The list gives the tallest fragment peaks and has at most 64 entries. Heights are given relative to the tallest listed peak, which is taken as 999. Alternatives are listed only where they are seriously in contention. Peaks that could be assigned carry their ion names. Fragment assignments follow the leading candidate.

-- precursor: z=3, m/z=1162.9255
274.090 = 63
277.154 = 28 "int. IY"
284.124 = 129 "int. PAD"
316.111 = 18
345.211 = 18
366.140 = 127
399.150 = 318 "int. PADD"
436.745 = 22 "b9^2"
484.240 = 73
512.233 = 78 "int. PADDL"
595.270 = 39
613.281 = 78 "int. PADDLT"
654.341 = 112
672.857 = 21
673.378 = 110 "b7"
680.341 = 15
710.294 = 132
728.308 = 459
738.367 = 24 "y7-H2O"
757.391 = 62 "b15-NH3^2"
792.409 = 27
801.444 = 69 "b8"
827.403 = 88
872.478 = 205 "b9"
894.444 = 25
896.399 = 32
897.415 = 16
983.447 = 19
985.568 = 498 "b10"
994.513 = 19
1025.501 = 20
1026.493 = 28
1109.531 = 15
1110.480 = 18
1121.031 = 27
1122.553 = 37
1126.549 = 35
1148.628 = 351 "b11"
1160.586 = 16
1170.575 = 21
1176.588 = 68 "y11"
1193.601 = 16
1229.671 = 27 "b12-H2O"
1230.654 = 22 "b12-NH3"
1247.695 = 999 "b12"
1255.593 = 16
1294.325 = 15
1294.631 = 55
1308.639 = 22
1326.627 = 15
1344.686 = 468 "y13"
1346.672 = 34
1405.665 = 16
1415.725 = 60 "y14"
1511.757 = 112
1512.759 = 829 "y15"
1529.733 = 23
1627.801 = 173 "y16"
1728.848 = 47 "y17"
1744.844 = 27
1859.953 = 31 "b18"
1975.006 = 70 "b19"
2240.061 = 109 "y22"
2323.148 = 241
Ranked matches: {"KGSITSVQAIYVPADDLTDPAPATTFAHLDATTV": "high"}
Modified residues: none
Calculated monoisotopic mass: 3485.7566 Da
Precursor mass error: -0.6 ppm
From protein: ATP synthase F(1) complex catalytic subunit beta, mitochondrial (Atp5f1b, P56480)
Taxon: Mus musculus
Observed mass: 3485.755 Da
Specificity: one end was not made by the enzyme
Order taken from the database: K1-V7, P13-L17, P22-A23, T24-V34

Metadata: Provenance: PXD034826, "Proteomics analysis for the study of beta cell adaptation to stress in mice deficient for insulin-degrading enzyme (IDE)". organism=Mus musculus. The protein sample was treated with trypsin for digestion. Spectrometer: timsTOF. Fragment peaks have been charge-reduced to 1+ wherever their charge could be determined.